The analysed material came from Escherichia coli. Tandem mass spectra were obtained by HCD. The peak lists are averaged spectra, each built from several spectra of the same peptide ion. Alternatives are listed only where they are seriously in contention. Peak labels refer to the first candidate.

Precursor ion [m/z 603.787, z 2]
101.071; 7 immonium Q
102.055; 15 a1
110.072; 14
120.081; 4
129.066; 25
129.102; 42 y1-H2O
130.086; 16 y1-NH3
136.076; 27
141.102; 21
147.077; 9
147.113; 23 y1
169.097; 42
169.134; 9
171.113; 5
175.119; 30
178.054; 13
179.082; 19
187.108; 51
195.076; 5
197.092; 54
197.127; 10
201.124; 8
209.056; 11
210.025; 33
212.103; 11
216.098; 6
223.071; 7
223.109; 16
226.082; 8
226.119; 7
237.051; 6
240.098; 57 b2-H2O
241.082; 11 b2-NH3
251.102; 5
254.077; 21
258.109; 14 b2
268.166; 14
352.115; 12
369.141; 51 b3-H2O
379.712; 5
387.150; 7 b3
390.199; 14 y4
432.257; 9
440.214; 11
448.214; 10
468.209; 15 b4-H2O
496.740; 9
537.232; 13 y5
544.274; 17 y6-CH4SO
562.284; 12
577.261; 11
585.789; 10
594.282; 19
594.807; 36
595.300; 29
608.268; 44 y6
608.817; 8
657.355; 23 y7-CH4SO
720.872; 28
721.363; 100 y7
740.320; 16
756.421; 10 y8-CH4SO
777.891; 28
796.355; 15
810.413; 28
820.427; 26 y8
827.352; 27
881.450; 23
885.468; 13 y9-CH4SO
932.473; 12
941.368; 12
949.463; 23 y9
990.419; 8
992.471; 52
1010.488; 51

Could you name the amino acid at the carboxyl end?
Lysine (K).

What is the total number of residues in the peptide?
It has 11 residues.

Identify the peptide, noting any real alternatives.
EQEVLAM(ox)GADK
Reliability: 99%

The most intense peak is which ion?
The peak at m/z 721.363 is assigned to y7, which represents the last 7 residues (LAMGADK), charge 1+.

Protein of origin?
Aldehyde reductase Ahr (ahr, P27250), residues 205 to 215.

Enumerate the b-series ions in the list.
b2 and b3.